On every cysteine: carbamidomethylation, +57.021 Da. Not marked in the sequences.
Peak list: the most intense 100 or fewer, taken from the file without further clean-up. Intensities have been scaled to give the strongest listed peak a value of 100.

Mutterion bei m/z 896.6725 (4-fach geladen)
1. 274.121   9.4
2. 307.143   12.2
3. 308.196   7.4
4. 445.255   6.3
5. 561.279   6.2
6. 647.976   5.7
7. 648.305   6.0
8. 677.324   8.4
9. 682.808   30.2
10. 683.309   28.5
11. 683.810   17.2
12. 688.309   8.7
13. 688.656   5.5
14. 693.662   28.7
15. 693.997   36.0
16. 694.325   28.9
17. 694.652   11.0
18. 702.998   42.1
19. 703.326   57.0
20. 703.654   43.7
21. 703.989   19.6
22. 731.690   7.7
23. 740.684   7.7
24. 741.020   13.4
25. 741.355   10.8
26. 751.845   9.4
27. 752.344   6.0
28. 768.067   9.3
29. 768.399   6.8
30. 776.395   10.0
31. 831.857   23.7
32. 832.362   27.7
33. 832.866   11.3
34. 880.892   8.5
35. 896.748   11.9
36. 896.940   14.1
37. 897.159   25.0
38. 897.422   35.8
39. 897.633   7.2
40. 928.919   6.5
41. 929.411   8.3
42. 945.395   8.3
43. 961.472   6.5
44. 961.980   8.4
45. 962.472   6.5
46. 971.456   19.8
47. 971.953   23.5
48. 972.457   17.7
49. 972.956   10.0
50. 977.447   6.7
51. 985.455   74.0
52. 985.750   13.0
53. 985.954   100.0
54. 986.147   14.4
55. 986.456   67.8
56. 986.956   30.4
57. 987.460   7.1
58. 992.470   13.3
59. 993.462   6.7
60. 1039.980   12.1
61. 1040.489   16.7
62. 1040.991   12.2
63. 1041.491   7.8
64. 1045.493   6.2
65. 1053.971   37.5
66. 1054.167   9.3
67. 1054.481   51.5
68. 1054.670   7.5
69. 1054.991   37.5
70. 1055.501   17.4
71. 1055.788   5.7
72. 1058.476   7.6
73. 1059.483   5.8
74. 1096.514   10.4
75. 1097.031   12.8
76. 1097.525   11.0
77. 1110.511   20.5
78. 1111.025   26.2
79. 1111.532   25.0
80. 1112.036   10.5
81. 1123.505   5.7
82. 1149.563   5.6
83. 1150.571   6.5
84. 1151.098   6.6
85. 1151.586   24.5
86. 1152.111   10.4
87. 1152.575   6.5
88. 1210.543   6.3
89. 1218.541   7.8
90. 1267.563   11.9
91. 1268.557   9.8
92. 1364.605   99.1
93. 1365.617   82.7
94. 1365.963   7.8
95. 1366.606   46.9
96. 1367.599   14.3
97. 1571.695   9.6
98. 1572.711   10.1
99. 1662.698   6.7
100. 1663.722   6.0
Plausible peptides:
1) RESEKENYLSEHCPPLHIPGSMSEVQELCK (prob. 99%)
Modified residues: only the fixed ones
Molecular formula: C151H239N43O52S3
Theoretical neutral mass: 3582.6541 Da
Mass error: +1.9 ppm
Intensity explained: 54%
Backbone bonds with an ion: 14 of 29
Measured neutral mass: 3582.661 Da
Order taken from the database: R1-L9, S10-H12, S23-E24, Q26-L28, C29-K30
Explained peaks: y2 307.143, y5 677.324, y6 776.395, y8 992.470, y9 1123.505, y10 1210.543, y11 1267.563, y12 1364.605, y12^2 682.808, y17^2 961.472, b9 1149.563, b12^2 751.845, b13 1662.698, b13^2 831.857, b15^2 928.919, b16^2 985.455, b17^2 1053.971, b17^3 702.998, b18^2 1110.511, b18^3 740.684, b17-17^2 1045.493, int LC 274.121, int PPL 308.196, int PPLH 445.255, y12^2 iso1 683.309, y12^2 iso2 683.810, b18^3 iso1 741.020, b18^3 iso2 741.355, b12^2 iso1 752.344, b13^2 iso1 832.362, b13^2 iso2 832.866, y17^2 iso1 961.980, b16^2 iso1 985.954, b16^2 iso2 986.456, b16^2 iso3 986.956, b17^2 iso1 1054.481, b17^2 iso2 1054.991, b17^2 iso3 1055.501, b9 iso1 1150.571, y11 iso1 1268.557, y12 iso1 1365.617

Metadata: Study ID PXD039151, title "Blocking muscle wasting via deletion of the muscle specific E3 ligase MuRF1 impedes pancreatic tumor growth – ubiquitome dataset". Organism(s): Mus musculus. Conditions of this sample: material: tibialis anterior muscle (pooled); extract: diGly (K-ε-GG) ubiquitin remnant peptide enrichment. The protease used was trypsin. Instrument: Orbitrap Fusion Lumos (fragmentation by HCD).